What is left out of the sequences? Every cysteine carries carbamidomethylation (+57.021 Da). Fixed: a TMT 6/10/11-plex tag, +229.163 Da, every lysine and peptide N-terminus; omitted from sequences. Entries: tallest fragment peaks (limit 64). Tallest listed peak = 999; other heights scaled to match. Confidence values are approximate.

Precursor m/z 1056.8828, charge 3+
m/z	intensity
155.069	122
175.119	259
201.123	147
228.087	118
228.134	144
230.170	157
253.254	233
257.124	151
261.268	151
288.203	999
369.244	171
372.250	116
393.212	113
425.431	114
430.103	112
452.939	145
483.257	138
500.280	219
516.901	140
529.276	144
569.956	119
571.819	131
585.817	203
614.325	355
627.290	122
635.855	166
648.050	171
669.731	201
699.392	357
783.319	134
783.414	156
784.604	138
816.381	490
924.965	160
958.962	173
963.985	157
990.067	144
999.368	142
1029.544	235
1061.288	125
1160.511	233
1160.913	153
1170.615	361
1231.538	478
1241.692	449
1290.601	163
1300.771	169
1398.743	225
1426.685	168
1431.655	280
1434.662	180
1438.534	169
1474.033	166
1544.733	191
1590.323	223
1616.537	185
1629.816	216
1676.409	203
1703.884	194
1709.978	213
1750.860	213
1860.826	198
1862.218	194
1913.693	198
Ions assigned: 175.119 y1, 288.203 y2, 500.280 y4, 614.325 y5, 816.381 y7, 1160.511 y10, 1231.538 y11, 1431.655 y13, 1544.733 y14, 699.392 b4, 529.276 b7 2+, 1170.615 b8, 585.817 b8 2+, 483.257 y4-NH3, 783.414 b5-NH3, 230.170 whole tag
Best candidate: RPTDTQELVQQVLSLATQDSDNPDLR (good)
Mods: only the fixed ones; Molecular formula: C130[13C]4H223N38[15N]O49; Mass error: +0.1 ppm; Intensity explained: 38%; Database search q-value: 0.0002; Neutral mass: 3167.627 Da; Order not fixed by the main ion series: R1-D4, T5-E7, V9-V12, S14-L15, T17-D19, S20-D21, P23-D24

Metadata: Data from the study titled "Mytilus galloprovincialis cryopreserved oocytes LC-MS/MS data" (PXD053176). The biological source of the sample is Mytilus galloprovincialis. Sample details: material: oocytes; multiplexed conditions: seawater control, DMSO 1.5 M, ethylene glycol 1.5 M, each cryoprotectant with flash freezing or monitored slow freezing; fraction: 5. Digestion enzyme: trypsin. Measurements were performed with LTQ Orbitrap Elite as the instrument.